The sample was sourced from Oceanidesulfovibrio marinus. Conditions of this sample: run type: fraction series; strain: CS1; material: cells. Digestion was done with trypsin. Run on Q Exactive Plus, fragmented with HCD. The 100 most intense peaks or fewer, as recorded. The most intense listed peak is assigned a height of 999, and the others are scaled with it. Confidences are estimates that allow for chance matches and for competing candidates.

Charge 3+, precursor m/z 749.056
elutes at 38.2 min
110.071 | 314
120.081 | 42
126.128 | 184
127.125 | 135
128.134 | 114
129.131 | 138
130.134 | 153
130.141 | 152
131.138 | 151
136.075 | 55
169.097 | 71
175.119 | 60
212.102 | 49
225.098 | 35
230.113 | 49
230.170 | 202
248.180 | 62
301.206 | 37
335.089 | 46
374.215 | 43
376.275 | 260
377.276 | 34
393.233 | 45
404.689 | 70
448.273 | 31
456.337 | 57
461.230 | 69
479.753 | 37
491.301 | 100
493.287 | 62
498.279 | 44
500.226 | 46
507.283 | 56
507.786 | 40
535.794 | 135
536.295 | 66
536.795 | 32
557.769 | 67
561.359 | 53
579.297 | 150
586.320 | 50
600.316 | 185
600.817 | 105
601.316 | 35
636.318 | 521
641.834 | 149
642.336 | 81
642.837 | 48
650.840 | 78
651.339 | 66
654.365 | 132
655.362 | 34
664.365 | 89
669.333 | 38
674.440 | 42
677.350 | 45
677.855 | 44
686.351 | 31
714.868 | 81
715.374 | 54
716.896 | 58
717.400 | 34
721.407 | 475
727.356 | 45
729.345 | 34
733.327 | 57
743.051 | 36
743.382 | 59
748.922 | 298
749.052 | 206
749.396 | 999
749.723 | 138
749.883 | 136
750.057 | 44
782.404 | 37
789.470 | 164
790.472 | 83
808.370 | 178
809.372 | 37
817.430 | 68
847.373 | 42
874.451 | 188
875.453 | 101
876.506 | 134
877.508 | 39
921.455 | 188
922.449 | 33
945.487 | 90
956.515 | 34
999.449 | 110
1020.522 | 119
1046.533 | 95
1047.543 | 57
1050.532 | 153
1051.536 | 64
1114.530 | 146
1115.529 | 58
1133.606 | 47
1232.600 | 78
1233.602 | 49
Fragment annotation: 110.071 Imm-H | 376.275 y1 | 749.052 precursor+++ | 230.170 tag ion | 874.451 y5 | 600.316 b9++ | 126.128 reporter ion | 789.470 b5 | 130.134 reporter ion | 130.141 reporter ion | 131.138 reporter ion | 641.834 b10-H2O++ | 129.131 reporter ion | 127.125 reporter ion | 535.794 b8++ | 876.506 b6 | 654.365 y3 | 128.134 reporter ion | 600.817 b9++ isotope | 875.453 y5 isotope | 491.301 y2 | 1046.533 y7 | 945.487 y6 | 790.472 b5 isotope | 642.336 b10-H2O++ isotope | 714.868 b12++ | 1232.600 y9 | 650.840 b10++ | 817.430 y4 | 651.339 b10++ isotope | 536.295 b8++ isotope | 743.382 precursor-NH3+++ | 1047.543 y7 isotope | 507.283 b7++ | 136.075 Imm-Y | 715.374 b12++ isotope | 561.359 b3 | 212.102 TAG-H2O internal | 230.113 TAG internal | 1233.602 y9 isotope | 642.837 b10-H2O++ 2nd isotope | 677.350 b11-H2O++ | 677.855 b11-H2O++ isotope | 498.279 b7-H2O++ | 674.440 b4 | 120.081 Imm-F | 507.786 b7++ isotope | 877.508 b6 isotope | 301.206 b1 | 743.051 precursor-H2O+++ | 225.098 SH internal | 601.316 b9++ 2nd isotope | 377.276 y1 isotope | 536.795 b8++ 2nd isotope | 448.273 b2 | 686.351 b11++
Potential peptides:
1. (tmt)-AFLLDSHGETAGYYDK(tmt) (0.99)
Monoisotopic mass: 2244.1468 Da; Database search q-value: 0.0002; Protein: Apolipoprotein N-acyltransferase (lnt, A0ABX6NBS0); Taxon: Oceanidesulfovibrio marinus; Neutral mass: 2244.146 Da; Order taken from the database: none